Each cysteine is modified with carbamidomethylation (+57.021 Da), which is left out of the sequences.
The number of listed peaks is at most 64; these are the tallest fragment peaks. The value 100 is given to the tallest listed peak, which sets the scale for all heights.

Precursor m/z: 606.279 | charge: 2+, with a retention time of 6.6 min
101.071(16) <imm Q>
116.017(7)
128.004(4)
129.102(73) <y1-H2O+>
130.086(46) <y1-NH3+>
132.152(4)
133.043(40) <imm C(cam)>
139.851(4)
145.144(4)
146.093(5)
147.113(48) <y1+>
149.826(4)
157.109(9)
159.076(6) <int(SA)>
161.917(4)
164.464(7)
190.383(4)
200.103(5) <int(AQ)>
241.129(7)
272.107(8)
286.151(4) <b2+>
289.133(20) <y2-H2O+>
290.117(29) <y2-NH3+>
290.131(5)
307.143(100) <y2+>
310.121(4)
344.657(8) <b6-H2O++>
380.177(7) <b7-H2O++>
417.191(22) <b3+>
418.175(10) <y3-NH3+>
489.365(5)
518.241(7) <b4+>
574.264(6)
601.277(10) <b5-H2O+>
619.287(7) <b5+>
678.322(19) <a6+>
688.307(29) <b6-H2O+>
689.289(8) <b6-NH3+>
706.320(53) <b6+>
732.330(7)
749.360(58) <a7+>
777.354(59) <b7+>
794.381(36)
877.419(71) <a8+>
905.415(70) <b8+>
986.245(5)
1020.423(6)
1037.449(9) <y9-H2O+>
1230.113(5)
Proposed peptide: REMTTSAQCK
Estimated probability: 99%
Intensity explained: 85%
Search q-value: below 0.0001
Measured neutral mass: 1210.543 Da
Residues the ladder does not order: R1-E2

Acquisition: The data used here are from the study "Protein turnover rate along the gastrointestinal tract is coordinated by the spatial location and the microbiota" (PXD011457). Taxon: Mus musculus. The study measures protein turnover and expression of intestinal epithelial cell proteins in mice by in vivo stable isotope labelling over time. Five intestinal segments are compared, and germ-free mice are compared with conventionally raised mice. Experimental condition: fraction: SAX fraction pH 11. The proteins underwent trypsin digestion. Fragmented using HCD.